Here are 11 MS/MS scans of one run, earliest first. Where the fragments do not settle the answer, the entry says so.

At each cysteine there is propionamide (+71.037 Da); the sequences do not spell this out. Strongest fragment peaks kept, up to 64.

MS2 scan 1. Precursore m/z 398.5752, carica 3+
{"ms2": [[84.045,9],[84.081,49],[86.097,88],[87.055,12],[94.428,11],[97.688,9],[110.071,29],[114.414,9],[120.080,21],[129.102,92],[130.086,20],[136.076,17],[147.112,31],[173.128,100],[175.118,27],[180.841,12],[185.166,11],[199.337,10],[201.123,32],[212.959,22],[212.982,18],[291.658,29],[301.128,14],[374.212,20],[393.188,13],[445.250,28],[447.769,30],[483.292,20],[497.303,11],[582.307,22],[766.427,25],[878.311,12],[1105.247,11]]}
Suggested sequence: SIVKALHAAGAR
How sure: almost certain, 99%
Labelled peaks: 84.081 is K-NH3 immonium, 86.097 is L/I immonium, 110.071 is H immonium, 173.128 is a2, 175.118 is y1, 201.123 is b2, 291.658 is y6++, 374.212 is y4, 445.250 is y5, 447.769 is y9++, 497.303 is y10++, 582.307 is y6, 766.427 is y8

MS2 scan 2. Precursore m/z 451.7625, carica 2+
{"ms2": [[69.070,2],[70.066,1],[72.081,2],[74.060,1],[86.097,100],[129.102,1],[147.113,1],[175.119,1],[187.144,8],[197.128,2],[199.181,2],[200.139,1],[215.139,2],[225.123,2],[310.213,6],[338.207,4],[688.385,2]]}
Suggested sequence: TLEVELAK
How sure: highly likely, 90%
Labelled peaks: 72.081 is V immonium, 74.060 is a1, 86.097 is L/I immonium, 129.102 is y1-H2O, 147.113 is y1, 187.144 is a2, 197.128 is b2-H2O, 200.139 is y2-H2O, 215.139 is b2, 688.385 is y6

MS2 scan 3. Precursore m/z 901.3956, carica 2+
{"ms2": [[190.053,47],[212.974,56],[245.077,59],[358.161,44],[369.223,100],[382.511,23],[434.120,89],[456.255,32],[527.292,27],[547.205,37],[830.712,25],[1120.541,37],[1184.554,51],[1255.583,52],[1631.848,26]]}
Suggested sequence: [+42.0106]-M[+15.9949]DELAGGGGGGPAM[+15.9949]ASPPR
How sure: highly likely, 90%
Labelled peaks: 190.053 is b1, 245.077 is int DE, 358.161 is int DEL, 369.223 is y3, 434.120 is b3, 456.255 is y4, 527.292 is y5, 547.205 is b4, 1120.541 is y14-CH4SO, 1184.554 is y14, 1255.583 is y15

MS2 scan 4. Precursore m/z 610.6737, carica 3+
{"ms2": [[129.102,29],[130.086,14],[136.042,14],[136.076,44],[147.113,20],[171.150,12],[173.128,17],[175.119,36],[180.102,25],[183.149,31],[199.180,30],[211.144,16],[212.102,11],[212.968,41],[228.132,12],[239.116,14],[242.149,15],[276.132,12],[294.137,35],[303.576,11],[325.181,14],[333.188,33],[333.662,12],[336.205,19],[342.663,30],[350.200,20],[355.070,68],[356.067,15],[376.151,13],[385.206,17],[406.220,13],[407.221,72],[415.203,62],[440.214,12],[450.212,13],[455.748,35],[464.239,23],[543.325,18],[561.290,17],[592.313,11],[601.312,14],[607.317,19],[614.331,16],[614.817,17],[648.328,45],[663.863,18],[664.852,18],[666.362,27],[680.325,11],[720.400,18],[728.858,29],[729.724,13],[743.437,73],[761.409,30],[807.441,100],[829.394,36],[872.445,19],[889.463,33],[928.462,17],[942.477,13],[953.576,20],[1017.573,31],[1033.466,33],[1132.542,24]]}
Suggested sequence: LLHTPHNPISLAM[+15.9949]TLR
How sure: highly likely, 90%
Labelled peaks: 175.119 is y1, 199.180 is a2, 350.200 is b6++, 407.221 is b7++, 450.212 is int TPHN, 455.748 is b8++, 543.325 is y5-CH4SO, 607.317 is y5, 720.400 is y6, 743.437 is y7-CH4SO, 807.441 is y7, 953.576 is y9-CH4SO, 1017.573 is y9

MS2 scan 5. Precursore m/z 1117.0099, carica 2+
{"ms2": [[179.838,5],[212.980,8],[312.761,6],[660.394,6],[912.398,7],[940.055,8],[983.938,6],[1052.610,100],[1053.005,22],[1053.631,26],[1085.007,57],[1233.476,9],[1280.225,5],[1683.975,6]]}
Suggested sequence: [+42.0106]-M[+15.9949]ERPQPDSSM[+15.9949]PQDLSEALK
How sure: about even, 60%
Not ruled out: another sequence or form [about even, 40%]
Labelled peaks: 660.394 is y6, 912.398 is b7, 1085.007 is p-CH4SO++, 1233.476 is b10

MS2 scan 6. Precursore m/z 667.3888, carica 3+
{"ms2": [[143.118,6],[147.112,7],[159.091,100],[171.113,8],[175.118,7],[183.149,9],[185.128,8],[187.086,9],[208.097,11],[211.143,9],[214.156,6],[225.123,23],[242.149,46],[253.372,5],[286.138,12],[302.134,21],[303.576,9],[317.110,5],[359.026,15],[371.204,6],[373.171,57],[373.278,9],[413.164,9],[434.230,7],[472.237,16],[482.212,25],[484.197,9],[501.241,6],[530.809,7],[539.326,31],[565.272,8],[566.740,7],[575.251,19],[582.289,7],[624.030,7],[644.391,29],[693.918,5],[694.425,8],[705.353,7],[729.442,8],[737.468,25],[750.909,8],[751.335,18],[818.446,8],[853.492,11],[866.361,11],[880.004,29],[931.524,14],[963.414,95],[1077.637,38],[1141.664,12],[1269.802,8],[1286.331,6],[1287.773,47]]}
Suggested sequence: LQSDVAVPIPKDHQVLIK
How sure: highly likely, 90%
Labelled peaks: 147.112 is y1, 214.156 is a2, 225.123 is b2-NH3, 242.149 is b2, 286.138 is int DVA, 302.134 is int SDV, 373.171 is int SDVA, 373.278 is y3, 530.809 is y9-NH3++, 539.326 is y9++, 644.391 is y11++, 693.918 is y12++, 694.425 is y12++ isotope, 729.442 is y13++, 737.468 is y6, 880.004 is y16++, 1077.637 is y9, 1287.773 is y11
Apparently also in the isolation window: LAWPDGEMSTAR (2+, m/z 667.31): 175.118 is y1, 185.128 is b2, 371.204 is b3, 565.272 is y5, 751.335 is y7, 866.361 is y8, 963.414 is y9

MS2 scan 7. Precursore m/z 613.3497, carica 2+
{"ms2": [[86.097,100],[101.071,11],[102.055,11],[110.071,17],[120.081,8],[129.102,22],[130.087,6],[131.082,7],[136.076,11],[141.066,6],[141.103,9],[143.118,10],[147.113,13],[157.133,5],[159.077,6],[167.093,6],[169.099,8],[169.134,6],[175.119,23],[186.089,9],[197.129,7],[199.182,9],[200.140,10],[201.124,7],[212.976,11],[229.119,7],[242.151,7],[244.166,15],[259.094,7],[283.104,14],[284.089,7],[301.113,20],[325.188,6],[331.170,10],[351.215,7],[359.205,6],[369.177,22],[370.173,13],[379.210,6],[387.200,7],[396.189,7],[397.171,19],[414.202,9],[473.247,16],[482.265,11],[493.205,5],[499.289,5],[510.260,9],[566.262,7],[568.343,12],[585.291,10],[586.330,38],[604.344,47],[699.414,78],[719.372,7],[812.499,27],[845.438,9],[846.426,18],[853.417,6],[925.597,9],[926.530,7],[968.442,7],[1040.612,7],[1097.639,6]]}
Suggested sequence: QGDLIIINSPR
How sure: almost certain, 99%
Labelled peaks: 86.097 is L/I immonium, 101.071 is a1, 175.119 is y1, 186.089 is b2, 201.124 is int DL-CO, 229.119 is int DL, 283.104 is b3-H2O, 284.089 is b3-NH3, 301.113 is b3, 359.205 is y3, 396.189 is b4-H2O, 397.171 is b4-NH3, 414.202 is b4, 473.247 is y4, 510.260 is b5-NH3, 586.330 is y5, 604.344 is p-H2O++, 699.414 is y6, 812.499 is y7, 925.597 is y8, 1040.612 is y9, 1097.639 is y10

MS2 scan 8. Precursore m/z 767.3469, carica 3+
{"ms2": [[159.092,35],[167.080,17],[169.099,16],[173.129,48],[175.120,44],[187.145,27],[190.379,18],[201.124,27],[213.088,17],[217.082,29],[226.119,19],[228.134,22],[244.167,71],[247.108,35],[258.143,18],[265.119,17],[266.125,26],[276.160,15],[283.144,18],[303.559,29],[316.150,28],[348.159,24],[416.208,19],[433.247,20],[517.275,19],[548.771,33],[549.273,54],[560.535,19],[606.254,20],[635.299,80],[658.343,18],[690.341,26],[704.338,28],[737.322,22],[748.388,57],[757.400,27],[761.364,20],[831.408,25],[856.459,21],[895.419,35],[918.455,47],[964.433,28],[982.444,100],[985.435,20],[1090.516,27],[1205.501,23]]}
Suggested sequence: SIM[+15.9949]GLEGEDEGAISM[+15.9949]LSDNTAK
How sure: highly likely, 90%
Labelled peaks: 173.129 is a2, 201.124 is b2, 266.125 is y5-NH3++, 316.150 is int LSD, 348.159 is b3, 433.247 is y4, 635.299 is y6, 704.338 is b7, 748.388 is y7, 895.419 is y8, 918.455 is y9-CH4SO, 964.433 is y9-H2O, 982.444 is y9, 1205.501 is b12

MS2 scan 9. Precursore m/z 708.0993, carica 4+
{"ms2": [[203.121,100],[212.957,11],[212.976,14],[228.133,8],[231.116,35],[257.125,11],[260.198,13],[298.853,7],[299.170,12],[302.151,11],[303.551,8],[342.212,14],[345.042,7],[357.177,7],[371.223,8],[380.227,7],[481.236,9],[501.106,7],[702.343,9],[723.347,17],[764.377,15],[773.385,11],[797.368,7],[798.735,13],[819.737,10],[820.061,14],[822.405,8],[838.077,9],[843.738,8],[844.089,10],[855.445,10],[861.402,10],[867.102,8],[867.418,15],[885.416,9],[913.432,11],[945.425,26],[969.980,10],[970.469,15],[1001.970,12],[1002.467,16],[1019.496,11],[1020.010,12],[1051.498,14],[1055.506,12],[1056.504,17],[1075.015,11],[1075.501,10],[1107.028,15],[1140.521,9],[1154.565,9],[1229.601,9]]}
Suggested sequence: VMAAGGLQVLGHM[+15.9949]HQEVYQIM[+15.9949]DEIK
How sure: highly likely, 90%
Labelled peaks: 203.121 is a2, 228.133 is int QV, 231.116 is b2, 257.125 is int AAGG, 260.198 is y2, 299.170 is int GLQ, 302.151 is b3, 357.177 is int QEV, 371.223 is y3-H2O, 764.377 is y6, 819.737 is y21+++, 867.102 is y23+++, 913.432 is y15-CH4SO++, 945.425 is y15++, 1001.970 is y16++, 1002.467 is y16++ isotope, 1051.498 is y17++, 1055.506 is y8, 1107.028 is y18-NH3++, 1154.565 is y9

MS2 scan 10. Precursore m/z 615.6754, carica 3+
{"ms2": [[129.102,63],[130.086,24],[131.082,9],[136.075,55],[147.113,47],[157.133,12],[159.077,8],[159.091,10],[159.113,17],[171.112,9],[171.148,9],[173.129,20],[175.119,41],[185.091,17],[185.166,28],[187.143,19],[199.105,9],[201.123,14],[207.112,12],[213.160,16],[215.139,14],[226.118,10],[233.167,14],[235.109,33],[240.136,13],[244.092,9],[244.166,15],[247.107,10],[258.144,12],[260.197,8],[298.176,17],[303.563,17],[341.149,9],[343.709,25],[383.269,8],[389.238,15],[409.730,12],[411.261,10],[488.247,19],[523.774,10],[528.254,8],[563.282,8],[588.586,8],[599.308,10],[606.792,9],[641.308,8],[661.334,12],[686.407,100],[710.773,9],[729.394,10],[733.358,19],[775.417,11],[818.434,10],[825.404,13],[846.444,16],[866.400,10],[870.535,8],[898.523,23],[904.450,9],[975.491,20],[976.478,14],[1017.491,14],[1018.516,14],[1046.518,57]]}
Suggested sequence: FSARPSSIEAIPSIIEK
How sure: almost certain, 99%
Labelled peaks: 129.102 is y1-H2O, 130.086 is y1-NH3, 147.113 is y1, 207.112 is a2, 235.109 is b2, 258.144 is y2-H2O, 298.176 is int IPS, 343.709 is y6++, 389.238 is y3, 411.261 is int IPSI, 488.247 is b9++, 523.774 is b10++, 686.407 is y6, 733.358 is b7, 846.444 is b8, 870.535 is y8, 975.491 is b9, 1046.518 is b10

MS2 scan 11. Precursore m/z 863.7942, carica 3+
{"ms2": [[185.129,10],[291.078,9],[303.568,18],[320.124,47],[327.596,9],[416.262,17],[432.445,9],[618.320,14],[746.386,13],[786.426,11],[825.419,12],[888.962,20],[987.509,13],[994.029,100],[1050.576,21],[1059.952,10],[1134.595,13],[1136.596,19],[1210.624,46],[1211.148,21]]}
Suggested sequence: AVFGDLPLGAGTVEKFQLQSDQLR
How sure: highly likely, 90%
Labelled peaks: 320.124 is int FGD, 416.262 is y3, 618.320 is y5, 746.386 is y6, 888.962 is y16++, 987.509 is y8, 994.029 is y18++, 1050.576 is y19++, 1134.595 is y9, 1136.596 is y21++

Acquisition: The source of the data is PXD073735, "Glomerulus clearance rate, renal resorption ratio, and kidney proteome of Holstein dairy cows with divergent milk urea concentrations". The sample is from Bos taurus. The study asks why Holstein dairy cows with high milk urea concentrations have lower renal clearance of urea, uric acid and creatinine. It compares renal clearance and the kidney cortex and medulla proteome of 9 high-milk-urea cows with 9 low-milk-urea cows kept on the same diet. Sample conditions: strain: German Holstein; material: kidney cortex and medulla; medium: total mixed ration, 15% crude protein. The proteins had been digested by trypsin. Analysis was carried out on Q Exactive HF.